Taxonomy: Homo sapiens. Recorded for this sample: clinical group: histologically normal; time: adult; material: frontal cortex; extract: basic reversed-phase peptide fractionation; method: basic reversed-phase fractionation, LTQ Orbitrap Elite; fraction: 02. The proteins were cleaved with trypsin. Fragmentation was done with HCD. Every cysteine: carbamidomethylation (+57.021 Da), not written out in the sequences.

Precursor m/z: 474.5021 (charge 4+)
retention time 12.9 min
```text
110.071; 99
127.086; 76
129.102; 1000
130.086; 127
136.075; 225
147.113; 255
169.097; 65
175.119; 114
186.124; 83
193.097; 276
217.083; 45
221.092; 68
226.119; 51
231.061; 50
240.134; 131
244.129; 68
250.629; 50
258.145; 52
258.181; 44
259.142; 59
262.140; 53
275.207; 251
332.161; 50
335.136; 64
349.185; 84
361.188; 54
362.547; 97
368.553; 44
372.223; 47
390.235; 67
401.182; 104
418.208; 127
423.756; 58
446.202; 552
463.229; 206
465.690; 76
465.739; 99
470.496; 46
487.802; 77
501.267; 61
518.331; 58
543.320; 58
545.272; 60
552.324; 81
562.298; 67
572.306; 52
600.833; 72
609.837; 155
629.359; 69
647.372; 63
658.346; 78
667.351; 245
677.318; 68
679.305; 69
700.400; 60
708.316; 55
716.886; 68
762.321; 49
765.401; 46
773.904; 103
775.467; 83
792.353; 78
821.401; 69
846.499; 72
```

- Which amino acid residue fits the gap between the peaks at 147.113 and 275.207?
  The residue mass of lysine (K) is 128.095, which matches the gap of 128.094.

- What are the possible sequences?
  1. KGYNVN(deam)DEKAKEKDKK: 99%

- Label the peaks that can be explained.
  y1: 147.113
y2: 275.207
y3: 390.235
y4: 518.331
y5: 647.372
y6: 775.467
y7: 846.499
y7^2: 423.756
y8^2: 487.802
y9^2: 552.324
y9^3: 368.553
y10^2: 609.837
y11^2: 667.351
y12^2: 716.886
y13^2: 773.904
b2: 186.124
b3: 349.185
b4: 463.229
b5: 562.298
b6: 677.318
b7: 792.353
y1-H2O: 129.102
y1-NH3: 130.086
y2-NH3: 258.181
y3-H2O: 372.223
y5-H2O: 629.359
y9-H2O^2: 543.320
y10-H2O^2: 600.833
y11-H2O^2: 658.346
b2-NH3: 169.097
b3-NH3: 332.161
b4-NH3: 446.202
b5-NH3: 545.272
GY-CO internal: 193.097
GY internal: 221.092
N(deam)D internal: 231.061
EK-H2O internal: 240.134
KD internal: 244.129
EK internal: 258.145
GYN internal: 335.136
KEKD internal: 501.267
imm. Y: 136.075